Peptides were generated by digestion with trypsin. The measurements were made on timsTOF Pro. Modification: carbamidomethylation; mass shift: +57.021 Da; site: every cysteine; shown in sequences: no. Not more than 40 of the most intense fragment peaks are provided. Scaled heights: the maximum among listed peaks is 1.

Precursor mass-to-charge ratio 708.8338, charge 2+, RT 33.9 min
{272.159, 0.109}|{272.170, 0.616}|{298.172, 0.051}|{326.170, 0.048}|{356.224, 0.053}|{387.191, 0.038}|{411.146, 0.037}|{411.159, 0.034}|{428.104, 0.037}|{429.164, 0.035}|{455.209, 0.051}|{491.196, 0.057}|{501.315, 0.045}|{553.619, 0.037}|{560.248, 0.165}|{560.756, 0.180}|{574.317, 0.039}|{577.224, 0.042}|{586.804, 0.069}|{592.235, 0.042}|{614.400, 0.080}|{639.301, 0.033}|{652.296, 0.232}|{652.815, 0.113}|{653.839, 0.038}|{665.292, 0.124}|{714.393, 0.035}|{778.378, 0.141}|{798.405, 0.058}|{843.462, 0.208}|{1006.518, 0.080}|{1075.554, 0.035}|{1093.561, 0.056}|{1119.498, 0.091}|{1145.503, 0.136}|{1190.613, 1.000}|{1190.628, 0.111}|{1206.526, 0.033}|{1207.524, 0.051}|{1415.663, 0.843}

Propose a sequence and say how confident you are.
LPSPEDIYDDPR
Conf.: 99%

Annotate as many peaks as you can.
{"y2": 272.170, "y11++": 652.296, "y9++": 560.248, "y6": 778.378, "b10": 1145.503, "y5": 665.292, "y9": 1119.498, "b3": 298.172, "y3": 387.191, "internal SPED": 429.164, "b6": 639.301, "y10": 1206.526}

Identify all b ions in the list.
b3, b6 and b10.

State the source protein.
DEAD-box RNA helicase-like protein (CCNA_01546, A0A0H3C896), residues 427 to 438.

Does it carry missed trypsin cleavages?
None.

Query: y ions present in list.
y2, y3, y5, y6, y9, y10 and y11.